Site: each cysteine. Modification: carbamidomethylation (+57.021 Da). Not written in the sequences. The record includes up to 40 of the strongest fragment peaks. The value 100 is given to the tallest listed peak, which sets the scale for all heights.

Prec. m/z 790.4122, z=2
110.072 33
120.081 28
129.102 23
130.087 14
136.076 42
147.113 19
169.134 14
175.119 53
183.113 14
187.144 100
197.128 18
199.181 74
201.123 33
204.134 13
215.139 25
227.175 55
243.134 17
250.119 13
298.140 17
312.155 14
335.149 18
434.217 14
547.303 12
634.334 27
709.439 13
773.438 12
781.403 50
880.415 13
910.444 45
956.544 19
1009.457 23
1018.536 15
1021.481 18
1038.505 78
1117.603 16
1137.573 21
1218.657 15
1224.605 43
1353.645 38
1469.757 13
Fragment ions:
mz,ion
175.119,y1 +R
335.149,y2 +C
434.217,y3 +V
547.303,y4 +L
634.334,y5 +S
781.403,y6 +F
910.444,y7 +E
1038.505,y8 +Q
1137.573,y9 +V
1224.605,y10 +S
1353.645,y11 +E
227.175,b2 +IL
1021.481,y8-NH3
199.181,a2
183.113,int(SL-H2O)
201.123,int(SL)
215.139,int(LE-CO)
243.134,int(LE)
120.081,F immonium
Matches:
* ILESVQEFSLVCR (prob. 0.99)
Calculated monoisotopic mass: 1578.8076 Da; Precursor mass error: +1.4 ppm; Intensity explained: 59%; Bonds covered: 11 of 12; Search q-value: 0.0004; Order not shown by the fragments: none

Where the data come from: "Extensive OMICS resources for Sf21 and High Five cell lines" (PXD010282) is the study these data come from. Species in the dataset: Spodoptera frugiperda and Trichoplusia ni. Conditions of this sample: strain: Sf21; material: cells; extract: tryptic peptides, high pH reversed-phase prefractionated; method: MaxQuant Andromeda peak list, HCD FTMS. Enzyme: trypsin. Note that fragments of known charge are reported as if singly charged.